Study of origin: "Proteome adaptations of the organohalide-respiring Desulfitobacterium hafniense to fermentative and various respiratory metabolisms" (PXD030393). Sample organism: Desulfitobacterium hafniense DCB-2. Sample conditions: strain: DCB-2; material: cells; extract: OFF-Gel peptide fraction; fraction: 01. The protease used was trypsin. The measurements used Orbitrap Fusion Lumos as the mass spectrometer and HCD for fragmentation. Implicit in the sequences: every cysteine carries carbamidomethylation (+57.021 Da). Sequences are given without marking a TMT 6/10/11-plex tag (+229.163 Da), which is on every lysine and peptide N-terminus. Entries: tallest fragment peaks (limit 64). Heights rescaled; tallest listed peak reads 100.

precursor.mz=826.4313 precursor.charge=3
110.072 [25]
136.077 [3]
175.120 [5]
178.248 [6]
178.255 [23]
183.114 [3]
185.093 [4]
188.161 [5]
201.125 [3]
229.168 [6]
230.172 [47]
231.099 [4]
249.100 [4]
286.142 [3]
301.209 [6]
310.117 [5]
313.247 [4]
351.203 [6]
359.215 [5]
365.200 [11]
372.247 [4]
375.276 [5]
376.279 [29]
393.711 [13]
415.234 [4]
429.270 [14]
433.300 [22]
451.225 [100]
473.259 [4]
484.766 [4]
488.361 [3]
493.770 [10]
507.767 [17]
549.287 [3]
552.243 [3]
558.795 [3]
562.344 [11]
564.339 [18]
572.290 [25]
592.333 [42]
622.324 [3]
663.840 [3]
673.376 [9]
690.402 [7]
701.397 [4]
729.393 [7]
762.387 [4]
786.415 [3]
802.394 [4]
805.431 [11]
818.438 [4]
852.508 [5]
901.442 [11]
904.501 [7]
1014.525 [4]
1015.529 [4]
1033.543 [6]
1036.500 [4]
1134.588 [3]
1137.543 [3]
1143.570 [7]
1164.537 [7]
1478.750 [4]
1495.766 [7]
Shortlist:
1) AAGYHGDLEVTTEVDQEGK [high]
Mods: only the fixed ones
Elemental formula: C101[13C]8H171N25[15N]2O38
Calculated mass: 2476.2487 Da
Precursor error: +9.4 ppm
Bonds covered: 17 of 18
Species: Desulfitobacterium hafniense
Neutral mass: 2476.272 Da
Order taken from the database: V10-T11
Ion assignments:
110.072 [25] (Imm-H)
136.077 [3] (Imm-Y)
175.120 [5] (?)
178.248 [6] (?)
178.255 [23] (?)
183.114 [3] (int VT-H2O)
185.093 [4] (?)
188.161 [5] (?)
201.125 [3] (int VT)
229.168 [6] (?)
230.172 [47] (intact tag)
231.099 [4] (int TE)
249.100 [4] (?)
286.142 [3] (int GDL)
301.209 [6] (b1)
310.117 [5] (int HGD)
313.247 [4] (?)
351.203 [6] (?)
359.215 [5] (?)
365.200 [11] (b5++)
372.247 [4] (b2)
375.276 [5] (?)
376.279 [29] (y1)
393.711 [13] (b6++)
415.234 [4] (?)
429.270 [14] (b3)
433.300 [22] (y2)
451.225 [100] (b7++)
473.259 [4] (?)
484.766 [4] (?)
488.361 [3] (?)
493.770 [10] (?)
507.767 [17] (b8++)
549.287 [3] (?)
552.243 [3] (?)
558.795 [3] (y8-H2O++)
562.344 [11] (y3)
564.339 [18] (a4)
572.290 [25] (b9++)
592.333 [42] (b4)
622.324 [3] (?)
663.840 [3] (?)
673.376 [9] (y4-NH3)
690.402 [7] (y4)
701.397 [4] (a5)
729.393 [7] (b5)
762.387 [4] (?)
786.415 [3] (b6)
802.394 [4] (?)
805.431 [11] (y5)
818.438 [4] (?)
852.508 [5] (?)
901.442 [11] (b7)
904.501 [7] (y6)
1014.525 [4] (b8)
1015.529 [4] (y7-H2O)
1033.543 [6] (y7)
1036.500 [4] (?)
1134.588 [3] (y8)
1137.543 [3] (?)
1143.570 [7] (b9)
1164.537 [7] (?)
1478.750 [4] (?)
1495.766 [7] (?)